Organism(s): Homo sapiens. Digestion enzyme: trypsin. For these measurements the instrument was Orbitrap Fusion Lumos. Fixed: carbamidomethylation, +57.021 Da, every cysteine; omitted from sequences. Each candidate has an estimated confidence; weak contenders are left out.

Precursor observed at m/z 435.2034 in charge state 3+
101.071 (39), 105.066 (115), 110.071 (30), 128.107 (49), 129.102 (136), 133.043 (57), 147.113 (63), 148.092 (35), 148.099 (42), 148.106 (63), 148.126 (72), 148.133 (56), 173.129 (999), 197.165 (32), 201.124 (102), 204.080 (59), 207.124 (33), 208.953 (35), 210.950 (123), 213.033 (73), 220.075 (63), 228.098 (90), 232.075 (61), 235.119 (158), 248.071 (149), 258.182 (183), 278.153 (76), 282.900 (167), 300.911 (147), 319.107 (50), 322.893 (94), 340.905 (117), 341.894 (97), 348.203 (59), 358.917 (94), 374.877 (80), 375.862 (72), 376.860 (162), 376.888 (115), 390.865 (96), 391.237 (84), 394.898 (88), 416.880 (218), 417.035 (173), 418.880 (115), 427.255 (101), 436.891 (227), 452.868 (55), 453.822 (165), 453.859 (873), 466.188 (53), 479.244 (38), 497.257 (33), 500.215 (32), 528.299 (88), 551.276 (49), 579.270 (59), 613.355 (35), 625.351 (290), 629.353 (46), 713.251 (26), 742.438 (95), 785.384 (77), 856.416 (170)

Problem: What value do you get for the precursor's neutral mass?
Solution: Computed: 1302.588 Da. Method: (m/z − 1.00728) × 3.

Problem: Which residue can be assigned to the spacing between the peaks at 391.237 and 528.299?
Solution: The separation is 137.062, consistent with histidine (H) at residue mass 137.059.

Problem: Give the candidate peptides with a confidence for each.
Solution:
* TVSCACPHLMK	99%

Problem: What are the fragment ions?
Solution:
mz,ion
173.13,a2
625.35,y5
856.42,y7
129.10,y1-H2O
201.12,b2
528.30,y4
391.24,y3
785.38,y6
278.15,y2
147.11,y1
348.20,int. PHL
133.04,imm(C(cam))
466.19,int. ACPH
319.11,int. SCA
479.24,int. PHLM
500.22,y8-NH3++
110.07,imm(H)

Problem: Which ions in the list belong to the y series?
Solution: y1, y2, y3, y4, y5, y6 and y7.

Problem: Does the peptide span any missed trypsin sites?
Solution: No site was missed.

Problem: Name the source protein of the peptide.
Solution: Prolow-density lipoprotein receptor-related protein 1 (LRP1, Q07954), residues 1560 to 1570.

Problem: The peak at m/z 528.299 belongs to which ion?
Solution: m/z 528.299 = y4; the last 4 residues (HLMK), charge 1+.